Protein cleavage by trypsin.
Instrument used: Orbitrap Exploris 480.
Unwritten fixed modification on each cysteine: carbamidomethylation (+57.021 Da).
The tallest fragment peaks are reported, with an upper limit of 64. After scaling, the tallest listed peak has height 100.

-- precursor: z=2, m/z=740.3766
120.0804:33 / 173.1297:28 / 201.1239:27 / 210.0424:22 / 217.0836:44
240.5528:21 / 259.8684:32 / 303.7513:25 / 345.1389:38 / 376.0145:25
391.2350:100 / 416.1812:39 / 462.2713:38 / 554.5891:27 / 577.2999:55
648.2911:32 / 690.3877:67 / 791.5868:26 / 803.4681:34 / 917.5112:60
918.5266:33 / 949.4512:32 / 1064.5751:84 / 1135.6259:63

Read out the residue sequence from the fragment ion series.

Precursor: m/z 740.3766; charge: 2+; neutral mass: 1478.739 Da.

Reading from the C-terminal end, the y series starts at water plus a proton (19.018):
y ion 391.2350: +372.2172 = unidentified residues
y ion 462.2713: +71.0363 = A
y ion 577.2999: +115.0286 = D
y ion 690.3877: +113.0878 = L/I
y ion 803.4681: +113.0804 = L/I
y ion 917.5112: +114.0431 = N
y ion 1064.5751: +147.0639 = F
y ion 1135.6259: +71.0508 = A
From the end of the y ladder to the whole peptide (MH+): 344.12 = unidentified residues

Start at 1.007 (a proton) and follow the b series from the N-terminus:
b2 217.0836: +216.0763 = a gap consistent with D + T, or E + S
b3 345.1389: +128.0553 = Q
b4 416.1812: +71.0423 = A

Result: [gap 216.0763]QAFNLLDA[gap 372.2172], incomplete where a mass is shown. Any L could be I.

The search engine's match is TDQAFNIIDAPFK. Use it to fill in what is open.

216.0763: TD, 216.075 by calculation
372.2172: PFK, 372.216 by calculation
The whole peptide comes to 1478.741 Da, against 1478.739 measured.

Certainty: 0.99
Peak labels:
| m/z | ion |
|---|---|
| 391.2350 | y3 |
| 462.2713 | y4 |
| 577.2999 | y5 |
| 690.3877 | y6 |
| 803.4681 | y7 |
| 917.5112 | y8 |
| 1064.5751 | y9 |
| 1135.6259 | y10 |
| 217.0836 | b2 |
| 345.1389 | b3 |
| 416.1812 | b4 |
| 120.0804 | F immonium |